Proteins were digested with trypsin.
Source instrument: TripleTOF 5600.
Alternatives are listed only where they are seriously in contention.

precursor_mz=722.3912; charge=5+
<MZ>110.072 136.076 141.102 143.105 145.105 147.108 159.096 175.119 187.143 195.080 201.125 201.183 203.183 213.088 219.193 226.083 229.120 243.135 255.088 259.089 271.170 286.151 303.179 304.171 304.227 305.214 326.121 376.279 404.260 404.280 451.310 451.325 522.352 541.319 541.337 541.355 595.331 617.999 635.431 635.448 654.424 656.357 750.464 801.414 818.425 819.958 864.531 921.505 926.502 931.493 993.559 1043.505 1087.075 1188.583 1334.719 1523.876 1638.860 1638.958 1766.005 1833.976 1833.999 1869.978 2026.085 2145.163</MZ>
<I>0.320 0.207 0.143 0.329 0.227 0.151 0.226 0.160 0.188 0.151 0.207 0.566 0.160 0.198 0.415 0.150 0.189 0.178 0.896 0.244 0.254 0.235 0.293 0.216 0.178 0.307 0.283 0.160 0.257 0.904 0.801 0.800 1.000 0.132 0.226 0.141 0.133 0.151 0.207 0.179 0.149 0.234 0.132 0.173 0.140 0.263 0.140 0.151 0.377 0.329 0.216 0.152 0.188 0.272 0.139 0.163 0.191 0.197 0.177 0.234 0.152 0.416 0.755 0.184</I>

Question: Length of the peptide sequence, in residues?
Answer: Peptide length = 28 residues.

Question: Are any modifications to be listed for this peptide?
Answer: Yes. What should be reported: an iTRAQ 8-plex tag on the N-terminus and an iTRAQ 8-plex tag on K28.

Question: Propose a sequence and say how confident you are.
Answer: [iTRAQ8plex]-VHILTDGRDVLDGSSVGFVETLENDLAK[iTRAQ8plex]
Confidence: secure
Next best: nothing close

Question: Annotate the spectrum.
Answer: 522.352 y2, 404.280 b1, 2026.085 b17, 1869.978 b15, 926.502 b15-18^2, 110.072 H immonium, 305.214 whole tag, 819.958 b12^2, 271.170 b2^2, 656.357 b9^2, 541.337 b2, 993.559 y6, 1087.075 b18^2, 635.448 y3, 1523.876 b11, 376.279 a1, 654.424 b3, 595.331 y8-18^2, 750.464 y4

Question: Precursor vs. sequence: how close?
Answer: The error is -4.4 ppm, given a calculated m/z of 722.3944.

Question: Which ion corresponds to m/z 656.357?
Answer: m/z 656.357 is labelled b9^2, which refers to the first 9 residues (VHILTDGRD), charge 2+.

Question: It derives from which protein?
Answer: 2,3-bisphosphoglycerate-independent phosphoglycerate mutase (Ahy_A04g018609, A0A445DE35), residues 164 to 191.

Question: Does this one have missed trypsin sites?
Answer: After R8; 1 in total.